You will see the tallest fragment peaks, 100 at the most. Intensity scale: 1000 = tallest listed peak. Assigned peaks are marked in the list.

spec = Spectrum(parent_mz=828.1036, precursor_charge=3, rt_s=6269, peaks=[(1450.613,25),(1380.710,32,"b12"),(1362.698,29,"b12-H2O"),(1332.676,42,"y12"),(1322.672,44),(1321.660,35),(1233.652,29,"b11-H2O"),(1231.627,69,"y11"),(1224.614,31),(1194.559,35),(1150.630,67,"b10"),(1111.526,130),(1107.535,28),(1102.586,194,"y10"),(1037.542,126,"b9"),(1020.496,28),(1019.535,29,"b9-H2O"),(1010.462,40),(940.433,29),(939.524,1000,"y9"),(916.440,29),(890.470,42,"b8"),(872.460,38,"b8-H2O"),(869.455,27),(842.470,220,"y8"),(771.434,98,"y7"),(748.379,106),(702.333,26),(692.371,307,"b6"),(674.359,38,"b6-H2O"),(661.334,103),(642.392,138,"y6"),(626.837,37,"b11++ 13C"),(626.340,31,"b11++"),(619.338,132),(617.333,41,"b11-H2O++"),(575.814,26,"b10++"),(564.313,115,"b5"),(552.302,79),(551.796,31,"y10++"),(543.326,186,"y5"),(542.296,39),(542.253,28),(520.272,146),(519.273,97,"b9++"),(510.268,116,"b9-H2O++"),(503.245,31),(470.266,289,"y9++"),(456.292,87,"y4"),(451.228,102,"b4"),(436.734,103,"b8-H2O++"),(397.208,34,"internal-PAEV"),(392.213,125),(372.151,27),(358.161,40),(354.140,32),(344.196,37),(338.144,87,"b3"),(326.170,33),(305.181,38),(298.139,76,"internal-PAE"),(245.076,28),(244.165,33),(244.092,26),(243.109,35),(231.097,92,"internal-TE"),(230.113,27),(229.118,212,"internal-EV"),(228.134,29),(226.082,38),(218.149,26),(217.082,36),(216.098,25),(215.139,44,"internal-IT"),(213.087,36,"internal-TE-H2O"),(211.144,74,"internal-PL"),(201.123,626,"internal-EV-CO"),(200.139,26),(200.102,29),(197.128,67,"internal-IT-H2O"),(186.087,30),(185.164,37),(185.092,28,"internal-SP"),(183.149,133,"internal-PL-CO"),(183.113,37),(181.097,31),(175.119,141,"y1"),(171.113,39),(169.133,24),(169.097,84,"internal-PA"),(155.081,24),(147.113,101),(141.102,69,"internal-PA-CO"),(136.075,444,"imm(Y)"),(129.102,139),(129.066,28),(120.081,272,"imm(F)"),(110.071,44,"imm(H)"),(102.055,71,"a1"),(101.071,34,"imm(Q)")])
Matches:
1. EAHLIQPTFITEYPAEVSPLAR	almost certain, 98%
Explained intensity: 73%
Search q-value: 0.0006
Neutral mass: 2481.289 Da
Order taken from the database: E1-H3, P7-T8, P19-A21

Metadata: The peptides come from proteins digested with trypsin. The spectra were recorded on Q Exactive HF.